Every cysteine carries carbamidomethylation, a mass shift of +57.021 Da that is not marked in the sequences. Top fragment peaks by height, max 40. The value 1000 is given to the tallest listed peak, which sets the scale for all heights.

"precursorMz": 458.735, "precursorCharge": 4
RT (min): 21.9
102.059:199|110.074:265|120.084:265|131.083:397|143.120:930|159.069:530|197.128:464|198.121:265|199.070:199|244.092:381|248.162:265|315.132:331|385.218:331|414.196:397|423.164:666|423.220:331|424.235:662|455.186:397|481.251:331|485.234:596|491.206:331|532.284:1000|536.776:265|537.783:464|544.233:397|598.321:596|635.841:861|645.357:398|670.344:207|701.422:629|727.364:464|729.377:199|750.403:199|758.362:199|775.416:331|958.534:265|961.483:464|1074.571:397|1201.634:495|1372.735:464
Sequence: SASSSAAPVIDTLAHGYGK
Posterior probability: 0.90
PTMs: none
Matched intensity: 30%
Backbone bonds with an ion: 5 of 18
Fragment annotation: Imm-H (110.074), a2 (131.083), b4-H2O (315.132), y12^3 (424.235), b6 (491.206), y10^2 (537.783), b7-H2O (544.233), y12^2 (635.841), y15^2 (750.403), b9 (758.362), y9 (961.483), y10 (1074.571)

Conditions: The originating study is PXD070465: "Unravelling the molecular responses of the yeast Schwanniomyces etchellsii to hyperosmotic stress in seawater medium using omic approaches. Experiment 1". The sample: organism: Schwanniomyces etchellsii; strain: CECT 11406; material: yeast cells. Digestion: trypsin. Instrument used: TripleTOF 6600+.